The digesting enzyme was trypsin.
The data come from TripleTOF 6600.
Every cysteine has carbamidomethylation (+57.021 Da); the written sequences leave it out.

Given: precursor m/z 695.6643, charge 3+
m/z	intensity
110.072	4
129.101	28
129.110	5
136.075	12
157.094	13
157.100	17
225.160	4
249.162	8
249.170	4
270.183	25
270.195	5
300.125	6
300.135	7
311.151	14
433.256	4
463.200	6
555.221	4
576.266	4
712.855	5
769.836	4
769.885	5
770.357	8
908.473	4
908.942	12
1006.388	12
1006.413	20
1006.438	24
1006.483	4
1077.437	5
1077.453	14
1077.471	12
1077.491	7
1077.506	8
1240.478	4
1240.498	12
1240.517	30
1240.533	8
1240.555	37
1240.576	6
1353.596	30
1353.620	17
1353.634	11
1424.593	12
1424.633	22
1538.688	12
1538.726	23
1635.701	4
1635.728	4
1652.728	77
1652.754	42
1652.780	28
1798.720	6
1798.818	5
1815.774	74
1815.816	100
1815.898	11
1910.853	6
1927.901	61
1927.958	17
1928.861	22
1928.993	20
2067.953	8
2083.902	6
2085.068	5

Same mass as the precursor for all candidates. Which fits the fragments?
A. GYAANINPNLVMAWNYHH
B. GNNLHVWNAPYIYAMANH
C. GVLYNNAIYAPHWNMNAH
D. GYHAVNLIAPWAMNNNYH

C
Looking at matched b and y ions, we get 0 for A, 2 for B, 11 for C and 3 for D.

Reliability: confident, 99%
Matched peaks: y15 1815.816; y14 1652.728; a2 129.101; b3 270.183; y8 1006.438; y16 1928.861; y12 1424.633; y11 1353.620; b2 157.100; y13 1538.688; y9 1077.471; imm(Y) 136.075; y10 1240.533; y14-NH3 1635.701; imm(H) 110.072